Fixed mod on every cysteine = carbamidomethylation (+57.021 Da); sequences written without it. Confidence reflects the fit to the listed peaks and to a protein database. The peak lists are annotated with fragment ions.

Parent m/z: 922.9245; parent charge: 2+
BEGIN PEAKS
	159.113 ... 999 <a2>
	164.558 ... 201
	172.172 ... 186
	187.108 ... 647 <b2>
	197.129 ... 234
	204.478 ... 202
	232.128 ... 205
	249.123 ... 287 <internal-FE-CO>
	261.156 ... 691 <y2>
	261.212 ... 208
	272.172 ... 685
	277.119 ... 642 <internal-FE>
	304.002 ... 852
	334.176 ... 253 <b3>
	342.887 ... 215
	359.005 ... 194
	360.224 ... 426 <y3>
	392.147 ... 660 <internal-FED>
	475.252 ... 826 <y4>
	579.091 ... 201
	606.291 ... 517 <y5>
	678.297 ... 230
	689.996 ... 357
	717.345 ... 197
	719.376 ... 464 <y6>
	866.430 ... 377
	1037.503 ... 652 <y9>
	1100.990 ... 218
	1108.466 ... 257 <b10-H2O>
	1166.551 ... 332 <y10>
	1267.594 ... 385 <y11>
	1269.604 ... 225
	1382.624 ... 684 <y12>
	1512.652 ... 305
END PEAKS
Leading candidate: SVFEDTENGFLMDVNK (0.99)
PTMs: none
Theoretical neutral mass: 1843.8298 Da
Error: +2.5 ppm
Share of listed intensity explained: 62%
Source protein: Palmitoyl-protein thioesterase 1 (ppt1, F1R8J6)
Location: 72-87
Neutral mass: 1843.834 Da
Order taken from the database: S1-V2, N8-F10, N15-K16

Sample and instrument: The sample under study is from Danio rerio. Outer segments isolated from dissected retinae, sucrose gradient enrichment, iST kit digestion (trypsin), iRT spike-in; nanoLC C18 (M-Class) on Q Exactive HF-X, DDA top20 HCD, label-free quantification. Conditions of this sample: material: photoreceptor outer segments (retina); genotype: bbs1 knockout; time: adult, 5 months; extract: sucrose gradient enriched outer segments. Enzyme: trypsin. Fragmentation mode: HCD.